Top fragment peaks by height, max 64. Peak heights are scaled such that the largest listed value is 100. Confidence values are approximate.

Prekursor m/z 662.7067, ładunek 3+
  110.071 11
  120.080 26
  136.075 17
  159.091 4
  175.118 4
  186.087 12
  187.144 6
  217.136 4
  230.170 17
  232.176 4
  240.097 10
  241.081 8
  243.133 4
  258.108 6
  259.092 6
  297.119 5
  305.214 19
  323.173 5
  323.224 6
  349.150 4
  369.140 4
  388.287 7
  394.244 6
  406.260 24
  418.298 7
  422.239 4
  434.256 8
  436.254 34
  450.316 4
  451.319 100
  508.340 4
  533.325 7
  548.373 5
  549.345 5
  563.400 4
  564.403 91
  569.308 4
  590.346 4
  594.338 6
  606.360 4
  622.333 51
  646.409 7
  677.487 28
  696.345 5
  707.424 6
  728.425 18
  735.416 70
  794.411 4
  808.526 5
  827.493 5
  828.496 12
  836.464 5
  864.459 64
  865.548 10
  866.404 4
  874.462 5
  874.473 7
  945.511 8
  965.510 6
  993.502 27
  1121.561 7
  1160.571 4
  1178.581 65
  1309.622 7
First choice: [+304.2071]-MWLEEQGMILK[+304.2071] 0.99
Molecular formula: C78[13C]14H150N16[15N]4O23S2; Calculated monoisotopic mass: 1985.0975 Da; Mass error: +0.4 ppm; Share of listed intensity explained: 70%; Cleavages seen: 10 of 10; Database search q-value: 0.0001; Protein: DNA ligase 1 (Lig1, P37913); Location: 492-502; Precursor neutral mass: 1985.098 Da
Assigned peaks: 159.091 is imm. W, 186.087 is internal QG, 240.097 is internal EQ-H2O, 241.081 is internal EE-H2O, 243.133 is internal LE, 258.108 is internal EQ, 259.092 is internal EE, 305.214 is tag ion, 436.254 is b1, 451.319 is y1, 564.403 is y2, 594.338 is a2, 622.333 is b2, 677.487 is y3, 707.424 is a3, 735.416 is b3, 808.526 is y4, 836.464 is a4, 864.459 is b4, 865.548 is y5, 965.510 is a5, 993.502 is b5, 1121.561 is b6, 1160.571 is b7-H2O, 1178.581 is b7, 1309.622 is b8

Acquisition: Derived from Mus musculus. The study asks whether the phosphatases Phlpp1 and Phlpp2 regulate endochondral ossification and how their loss changes chondrocyte signaling. Chondrocytes from wild type, Phlpp1-/-, Phlpp2-/- and Phlpp1/2 double knockout mice were profiled by TMTpro-multiplexed total and phospho-proteomics, alongside transcriptomics. Recorded for this sample: material: chondrocytes; extract: total protein (unenriched); fraction: 12. Protein cleavage by trypsin. Data acquired on Orbitrap Fusion Lumos.